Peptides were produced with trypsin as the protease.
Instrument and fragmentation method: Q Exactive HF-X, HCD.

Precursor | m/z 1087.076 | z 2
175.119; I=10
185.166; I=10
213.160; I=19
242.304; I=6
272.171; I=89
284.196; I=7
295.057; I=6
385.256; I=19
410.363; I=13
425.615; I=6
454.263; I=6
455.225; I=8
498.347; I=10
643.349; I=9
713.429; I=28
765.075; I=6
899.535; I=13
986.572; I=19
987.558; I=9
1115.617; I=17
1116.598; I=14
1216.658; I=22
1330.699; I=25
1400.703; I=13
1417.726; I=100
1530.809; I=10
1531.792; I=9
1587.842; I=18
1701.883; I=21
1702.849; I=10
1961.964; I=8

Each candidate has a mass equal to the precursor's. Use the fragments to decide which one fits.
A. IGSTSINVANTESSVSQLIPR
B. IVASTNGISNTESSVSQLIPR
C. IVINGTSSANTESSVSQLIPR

Answer: B
Compare the matched b and y ions: 10 for A, 17 for B and 11 for C.

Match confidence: near certain
Ion assignments:
175.119 y1
272.171 y2
385.256 y3
498.347 y4
713.429 y6
899.535 y8
986.572 y9
1115.617 y10
1216.658 y11
1330.699 y12
1417.726 y13
1530.809 y14
1587.842 y15
1701.883 y16
213.160 b2
284.196 b3
643.349 b7
1400.703 y13-NH3
454.263 b5-H2O
185.166 a2